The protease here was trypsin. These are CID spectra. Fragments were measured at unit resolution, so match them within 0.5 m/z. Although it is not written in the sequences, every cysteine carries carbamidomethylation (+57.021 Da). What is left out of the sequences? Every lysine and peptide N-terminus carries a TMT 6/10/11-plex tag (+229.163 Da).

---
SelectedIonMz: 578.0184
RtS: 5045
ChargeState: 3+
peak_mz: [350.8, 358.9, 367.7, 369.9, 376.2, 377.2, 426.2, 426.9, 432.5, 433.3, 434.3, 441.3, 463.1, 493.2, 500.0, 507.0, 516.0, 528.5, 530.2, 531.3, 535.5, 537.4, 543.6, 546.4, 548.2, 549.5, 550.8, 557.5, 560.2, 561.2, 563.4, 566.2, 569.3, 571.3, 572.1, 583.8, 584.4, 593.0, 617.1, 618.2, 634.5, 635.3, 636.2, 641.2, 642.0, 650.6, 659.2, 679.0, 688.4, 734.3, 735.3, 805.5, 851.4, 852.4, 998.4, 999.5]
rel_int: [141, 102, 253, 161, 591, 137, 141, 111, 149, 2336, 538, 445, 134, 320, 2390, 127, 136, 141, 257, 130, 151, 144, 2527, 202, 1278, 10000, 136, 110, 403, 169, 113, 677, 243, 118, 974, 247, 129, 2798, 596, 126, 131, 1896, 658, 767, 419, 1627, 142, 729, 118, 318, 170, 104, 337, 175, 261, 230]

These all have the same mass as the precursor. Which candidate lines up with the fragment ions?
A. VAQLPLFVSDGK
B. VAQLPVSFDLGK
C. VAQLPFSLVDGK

The answer is A. Looking at matched b and y ions, we get 12 for A, 5 for B and 6 for C.

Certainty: 0.99
Assigned peaks: y1 = 376.2, y2 = 433.3, y3 = 548.2, y4 = 635.3, y5 = 734.3, y5++ = 367.7, y6++ = 441.3, y8++ = 546.4, b6 = 851.4, b7 = 998.4, b7++ = 500.0, b8++ = 549.5, b9++ = 593.0, b10++ = 650.6, y3-H2O = 530.2, y4-H2O = 617.1, b9-H2O++ = 583.8, prec-H2O+++ = 572.1, y1 M+1 = 377.2, y2 M+1 = 434.3, y4-H2O M+1 = 618.2, y4 M+1 = 636.2, y5 M+1 = 735.3, b6 M+1 = 852.4